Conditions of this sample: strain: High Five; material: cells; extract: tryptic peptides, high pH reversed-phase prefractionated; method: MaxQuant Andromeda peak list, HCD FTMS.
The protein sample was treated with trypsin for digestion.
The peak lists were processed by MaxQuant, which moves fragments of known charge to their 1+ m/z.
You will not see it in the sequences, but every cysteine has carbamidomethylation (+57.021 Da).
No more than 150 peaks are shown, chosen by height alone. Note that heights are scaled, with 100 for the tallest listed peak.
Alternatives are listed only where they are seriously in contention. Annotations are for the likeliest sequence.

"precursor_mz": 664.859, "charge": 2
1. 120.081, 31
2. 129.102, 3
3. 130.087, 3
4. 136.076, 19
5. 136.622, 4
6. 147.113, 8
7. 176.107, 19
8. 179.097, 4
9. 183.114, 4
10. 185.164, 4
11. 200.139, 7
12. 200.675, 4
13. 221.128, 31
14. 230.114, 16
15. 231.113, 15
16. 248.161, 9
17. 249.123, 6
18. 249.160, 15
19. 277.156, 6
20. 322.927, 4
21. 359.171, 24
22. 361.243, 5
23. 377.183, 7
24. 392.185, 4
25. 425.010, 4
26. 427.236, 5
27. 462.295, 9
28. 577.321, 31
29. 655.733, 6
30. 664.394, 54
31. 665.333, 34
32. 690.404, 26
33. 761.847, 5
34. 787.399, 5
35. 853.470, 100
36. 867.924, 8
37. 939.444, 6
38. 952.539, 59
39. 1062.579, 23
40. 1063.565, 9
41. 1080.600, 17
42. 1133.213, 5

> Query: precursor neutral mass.
It is 1327.703 Da, since (m/z − 1.00728) × 2 gives that value.

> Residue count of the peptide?
Residues: 11.

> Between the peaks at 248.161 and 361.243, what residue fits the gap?
The distance between the peaks is 113.082, which fits the residue mass of leucine or isoleucine (L/I), 113.084.

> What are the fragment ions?
- 147.113: y1
- 248.161: y2
- 361.243: y3
- 462.295: y4
- 577.321: y5
- 690.404: y6
- 853.470: y7
- 427.236: y7^2+
- 952.539: y8
- 1080.600: y9
- 249.123: b2
- 377.183: b3
- 129.102: y1-H2O
- 130.087: y1-NH3
- 1062.579: y9-H2O
- 231.113: b2-H2O
- 359.171: b3-H2O
- 221.128: a2
- 230.114: int TQ
- 249.160: int YI-CO
- 277.156: int YI
- 392.185: int YID
- 120.081: F immonium
- 136.076: Y immonium

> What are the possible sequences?
FTQVYIDTLTK (prob. 0.99)